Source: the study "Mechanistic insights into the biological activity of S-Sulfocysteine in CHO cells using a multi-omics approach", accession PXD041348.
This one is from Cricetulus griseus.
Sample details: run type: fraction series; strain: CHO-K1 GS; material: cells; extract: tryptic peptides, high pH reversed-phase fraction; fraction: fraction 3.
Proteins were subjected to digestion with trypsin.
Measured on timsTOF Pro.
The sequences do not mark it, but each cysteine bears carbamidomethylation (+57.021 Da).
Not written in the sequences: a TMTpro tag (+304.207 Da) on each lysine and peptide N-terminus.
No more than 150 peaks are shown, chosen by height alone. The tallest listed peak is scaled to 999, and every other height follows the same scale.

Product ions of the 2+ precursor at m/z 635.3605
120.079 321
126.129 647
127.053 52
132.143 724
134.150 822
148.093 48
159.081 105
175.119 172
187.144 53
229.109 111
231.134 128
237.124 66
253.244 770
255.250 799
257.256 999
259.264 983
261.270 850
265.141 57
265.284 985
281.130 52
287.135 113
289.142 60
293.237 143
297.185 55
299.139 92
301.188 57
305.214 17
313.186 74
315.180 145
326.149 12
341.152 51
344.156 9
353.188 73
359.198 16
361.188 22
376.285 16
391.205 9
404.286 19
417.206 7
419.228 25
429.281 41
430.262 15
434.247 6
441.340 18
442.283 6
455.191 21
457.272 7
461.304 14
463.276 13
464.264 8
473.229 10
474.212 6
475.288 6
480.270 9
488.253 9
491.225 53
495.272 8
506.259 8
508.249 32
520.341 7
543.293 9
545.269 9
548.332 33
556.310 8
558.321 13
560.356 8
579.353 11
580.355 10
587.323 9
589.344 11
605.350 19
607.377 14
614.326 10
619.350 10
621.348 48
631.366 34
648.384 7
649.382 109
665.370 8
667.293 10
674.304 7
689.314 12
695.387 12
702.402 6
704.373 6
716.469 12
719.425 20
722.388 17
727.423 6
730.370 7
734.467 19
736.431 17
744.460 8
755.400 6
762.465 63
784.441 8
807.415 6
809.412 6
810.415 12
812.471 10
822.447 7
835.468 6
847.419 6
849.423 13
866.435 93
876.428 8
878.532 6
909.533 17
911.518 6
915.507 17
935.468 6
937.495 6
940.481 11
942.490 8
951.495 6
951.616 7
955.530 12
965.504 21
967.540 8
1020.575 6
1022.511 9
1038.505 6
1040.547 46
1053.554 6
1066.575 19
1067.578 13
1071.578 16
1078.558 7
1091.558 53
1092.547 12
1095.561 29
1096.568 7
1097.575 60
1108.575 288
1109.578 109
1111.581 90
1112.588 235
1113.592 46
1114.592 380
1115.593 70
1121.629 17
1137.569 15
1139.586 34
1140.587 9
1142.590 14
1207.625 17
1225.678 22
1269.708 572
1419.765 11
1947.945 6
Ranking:
- VGSTIFGER [0.90]
Modifications: only the fixed ones | Monoisotopic mass: 1268.7049 Da | Mass error: +1.2 ppm | Bonds covered: 7 of 8 | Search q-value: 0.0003 | Precursor neutral mass: 1268.706 Da | Stretches of unproven order: G7-E8
Peak labels: immonium F = 120.079, reporter ion = 126.129, reporter ion = 132.143, reporter ion = 134.150, y(1)+ = 175.119, y(2)-NH3+ = 287.135, cleaved tag = 305.214, y(3)-NH3+ = 344.156, y(3)+ = 361.188, a(1)+ = 376.285, b(1)+ = 404.286, b(2)+ = 461.304, y(4)-NH3+ = 491.225, y(4)+ = 508.249, a(3)+ = 520.341, b(3)+ = 548.332, b(4)-H2O+ = 631.366, b(4)+ = 649.382, y(6)-H2O+ = 704.373, y(6)+ = 722.388, a(5)+ = 734.467, b(5)-H2O+ = 744.460, b(5)+ = 762.465, y(7)+ = 809.412, y(8)+ = 866.435, b(6)+ = 909.533, parent+ = 1269.708